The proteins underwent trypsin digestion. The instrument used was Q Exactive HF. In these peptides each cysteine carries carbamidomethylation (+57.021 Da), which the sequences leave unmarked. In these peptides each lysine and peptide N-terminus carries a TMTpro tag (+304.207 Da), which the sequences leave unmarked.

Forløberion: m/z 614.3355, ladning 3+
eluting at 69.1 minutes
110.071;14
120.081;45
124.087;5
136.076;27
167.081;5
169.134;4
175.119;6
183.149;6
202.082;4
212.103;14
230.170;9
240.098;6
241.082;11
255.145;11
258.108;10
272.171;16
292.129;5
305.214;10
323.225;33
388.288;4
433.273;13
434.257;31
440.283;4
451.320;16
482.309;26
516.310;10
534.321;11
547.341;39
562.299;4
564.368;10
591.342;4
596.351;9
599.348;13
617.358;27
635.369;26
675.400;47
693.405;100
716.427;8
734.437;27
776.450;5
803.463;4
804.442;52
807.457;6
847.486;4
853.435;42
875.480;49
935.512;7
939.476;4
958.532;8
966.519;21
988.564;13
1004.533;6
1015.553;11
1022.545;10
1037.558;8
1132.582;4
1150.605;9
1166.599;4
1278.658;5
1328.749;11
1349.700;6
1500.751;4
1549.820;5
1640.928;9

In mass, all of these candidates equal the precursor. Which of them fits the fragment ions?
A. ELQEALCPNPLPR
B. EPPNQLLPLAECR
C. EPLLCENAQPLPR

Best fit: A

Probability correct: 99%
Assignments:
175.119 y1
212.103 internal PN
240.098 internal QE-H2O
255.145 y2-NH3
258.108 internal QE
272.171 y2
305.214 tag ion
434.257 b1
482.309 y4
547.341 b2
596.351 y5
675.400 b3
693.405 y6
776.450 a4
804.442 b4
847.486 a5
853.435 y7
875.480 b5
966.519 y8
988.564 b6
1037.558 y9
1166.599 y10